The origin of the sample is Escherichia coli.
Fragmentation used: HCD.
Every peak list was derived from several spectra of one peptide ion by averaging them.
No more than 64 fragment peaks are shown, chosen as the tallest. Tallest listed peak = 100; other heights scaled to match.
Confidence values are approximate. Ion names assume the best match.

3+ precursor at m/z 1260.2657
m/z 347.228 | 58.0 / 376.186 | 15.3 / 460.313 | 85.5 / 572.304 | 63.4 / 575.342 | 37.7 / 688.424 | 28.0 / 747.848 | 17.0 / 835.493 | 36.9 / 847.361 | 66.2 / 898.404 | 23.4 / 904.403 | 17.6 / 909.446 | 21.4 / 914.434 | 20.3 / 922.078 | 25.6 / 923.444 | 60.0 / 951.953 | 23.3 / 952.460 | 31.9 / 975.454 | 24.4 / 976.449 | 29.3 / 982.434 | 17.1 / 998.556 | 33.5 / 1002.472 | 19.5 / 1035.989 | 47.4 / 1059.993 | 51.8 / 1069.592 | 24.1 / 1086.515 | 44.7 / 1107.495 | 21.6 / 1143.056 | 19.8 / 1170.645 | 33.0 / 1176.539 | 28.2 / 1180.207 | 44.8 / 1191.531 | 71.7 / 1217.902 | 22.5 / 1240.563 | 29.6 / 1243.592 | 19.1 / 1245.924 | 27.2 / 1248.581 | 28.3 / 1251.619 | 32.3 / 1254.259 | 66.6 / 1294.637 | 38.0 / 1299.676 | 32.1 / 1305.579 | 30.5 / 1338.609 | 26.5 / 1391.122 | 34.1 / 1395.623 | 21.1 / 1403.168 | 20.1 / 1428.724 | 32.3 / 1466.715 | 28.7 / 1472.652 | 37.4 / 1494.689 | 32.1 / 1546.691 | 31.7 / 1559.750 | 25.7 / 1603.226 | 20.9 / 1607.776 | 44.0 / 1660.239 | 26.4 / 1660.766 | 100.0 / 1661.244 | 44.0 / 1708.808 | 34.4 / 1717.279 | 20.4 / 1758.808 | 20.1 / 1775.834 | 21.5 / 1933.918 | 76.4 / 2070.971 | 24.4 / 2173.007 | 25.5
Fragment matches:
347.228  y3+
376.186  internal FLD
460.313  y4+
572.304  b5+
575.342  y5+
688.424  y6+
747.848  b13++
835.493  y7+
847.361  b7+
914.434  b16-H2O++
923.444  b16++
951.953  b17++
952.460  b17++ isotope
975.454  b8+
976.449  b8+ isotope
998.556  y8+
1002.472  b18++
1035.989  y18++
1059.993  b19++
1069.592  y9+
1086.515  y19++
1143.056  y20++
1170.645  y10+
1191.531  b10+
1240.563  b22++
1254.259  prec-H2O+++
1294.637  y23++
1299.676  y11+
1391.122  b25++
1395.623  b12+
1428.724  y12+
1466.715  y26++
1472.652  b26++
1494.689  b13+
1607.776  b14+
1660.239  b29++
1660.766  b29++ isotope
1661.244  b29++ 2nd isotope
1708.808  b15+
1758.808  y15-NH3+
1775.834  y15+
1933.918  y17+
2070.971  y18+
Proposed sequence: KINTDC[Carbamidomethyl]DKTDGFVITHGTDTMEETAYFLDLTVK (0.99)
Modified residues: carbamidomethylation on C6 | Molecular formula: C164H256N40O58S2 | Explained intensity: 76% | From protein: L-asparaginase 2 (ansB, P00805) | Protein positions: 94-126 | Residues whose order the peaks leave open: K1-D5, C6-D7, T9-D10, G11-F12, T20-M21, T31-K33